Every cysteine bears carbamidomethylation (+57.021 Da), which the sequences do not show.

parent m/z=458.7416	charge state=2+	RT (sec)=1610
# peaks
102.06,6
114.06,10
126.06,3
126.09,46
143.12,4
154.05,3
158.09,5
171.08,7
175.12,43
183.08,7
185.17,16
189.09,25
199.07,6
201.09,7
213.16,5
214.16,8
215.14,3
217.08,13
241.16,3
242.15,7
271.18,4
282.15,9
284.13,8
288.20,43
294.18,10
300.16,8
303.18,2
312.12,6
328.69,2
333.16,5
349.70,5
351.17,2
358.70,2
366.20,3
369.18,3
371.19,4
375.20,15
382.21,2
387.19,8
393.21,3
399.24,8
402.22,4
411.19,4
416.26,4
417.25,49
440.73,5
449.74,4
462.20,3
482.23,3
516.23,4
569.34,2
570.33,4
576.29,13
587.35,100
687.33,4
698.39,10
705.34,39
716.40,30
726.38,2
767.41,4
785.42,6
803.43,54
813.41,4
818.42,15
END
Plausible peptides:
- [Acetyl]-ASEK[Acetyl]EIR, 0.99
Precursor mass error: +2.7 ppm
Matched intensity: 74%
Backbone bonds with an ion: 6 of 6
Protein match: Farnesyl pyrophosphate synthase (ERG20, P08524)
Species: Saccharomyces cerevisiae
Order taken from the database: none
Peak identities: 102.06 is imm E, 114.06 is b(1), 126.09 is imm K(ac)-NH3, 143.12 is imm K(ac), 158.09 is y(1)-NH3, 175.12 is y(1), 183.08 is b(2)-H2O, 189.09 is SE-CO internal, 199.07 is SE-H2O internal, 201.09 is b(2), 217.08 is SE internal, 271.18 is y(2)-NH3, 282.15 is EK[Acetyl]-H2O internal, 288.20 is y(2), 294.18 is y(4)(2+), 300.16 is EK[Acetyl] internal, 312.12 is b(3)-H2O, 349.70 is y(5)-H2O(2+), 358.70 is y(5)(2+), 369.18 is SEK[Acetyl]-H2O internal, 387.19 is SEK[Acetyl] internal, 393.21 is y(6)-H2O(2+), 399.24 is y(3)-H2O, 402.22 is y(6)(2+), 417.25 is y(3), 449.74 is parent-H2O(2+), 482.23 is b(4)-H2O, 516.23 is SEK[Acetyl]E internal, 569.34 is y(4)-H2O, 570.33 is y(4)-NH3, 587.35 is y(4), 698.39 is y(5)-H2O, 716.40 is y(5), 785.42 is y(6)-H2O, 803.43 is y(6)

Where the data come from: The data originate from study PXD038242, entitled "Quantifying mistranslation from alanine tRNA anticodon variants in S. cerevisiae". The sample comes from Saccharomyces cerevisiae. Sample details: material: cells; medium: medium lacking leucine and uracil. Digest: trypsin. Mass spectrometer: Orbitrap Eclipse. Fragmentation method: HCD.